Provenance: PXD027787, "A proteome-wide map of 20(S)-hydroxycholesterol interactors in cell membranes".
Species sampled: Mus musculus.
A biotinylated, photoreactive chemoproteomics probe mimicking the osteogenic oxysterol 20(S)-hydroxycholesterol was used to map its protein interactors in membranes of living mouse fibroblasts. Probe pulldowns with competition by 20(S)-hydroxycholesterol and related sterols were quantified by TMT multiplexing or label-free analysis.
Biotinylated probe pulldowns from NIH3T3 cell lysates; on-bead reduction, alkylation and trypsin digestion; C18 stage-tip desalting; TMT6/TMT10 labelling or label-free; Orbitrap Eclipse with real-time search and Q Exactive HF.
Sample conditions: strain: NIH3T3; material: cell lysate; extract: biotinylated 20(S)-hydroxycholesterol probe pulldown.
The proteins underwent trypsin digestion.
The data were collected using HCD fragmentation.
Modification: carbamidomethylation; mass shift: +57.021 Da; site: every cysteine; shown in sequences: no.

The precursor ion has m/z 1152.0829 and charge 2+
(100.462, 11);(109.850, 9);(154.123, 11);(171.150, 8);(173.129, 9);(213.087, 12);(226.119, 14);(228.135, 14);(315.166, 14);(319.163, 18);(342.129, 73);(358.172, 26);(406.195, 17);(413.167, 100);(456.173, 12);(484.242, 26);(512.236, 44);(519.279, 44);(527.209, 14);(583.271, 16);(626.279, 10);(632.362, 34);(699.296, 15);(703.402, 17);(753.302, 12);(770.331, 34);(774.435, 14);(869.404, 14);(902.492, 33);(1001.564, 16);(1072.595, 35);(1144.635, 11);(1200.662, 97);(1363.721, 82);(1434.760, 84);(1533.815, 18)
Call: [+43.0058]-SINPDEAVAYGAAVQAAILSGDK, probability 0.80
Precursor neutral mass: 2302.151 Da
Interpreted peaks:
- 213.087: PD internal
- 226.119: b2-18
- 228.135: IN internal
- 319.163: y3
- 342.129: PDE internal
- 358.172: b3
- 406.195: y4
- 413.167: PDEA internal
- 456.173: NPDE internal
- 512.236: PDEAV internal
- 519.279: y5
- 583.271: PDEAVA internal
- 632.362: y6
- 699.296: b6
- 703.402: y7
- 753.302: b7-17
- 770.331: b7
- 774.435: y8
- 869.404: b8
- 902.492: y9
- 1001.564: y10
- 1072.595: y11
- 1200.662: y13
- 1363.721: y14
- 1434.760: y15
- 1533.815: y16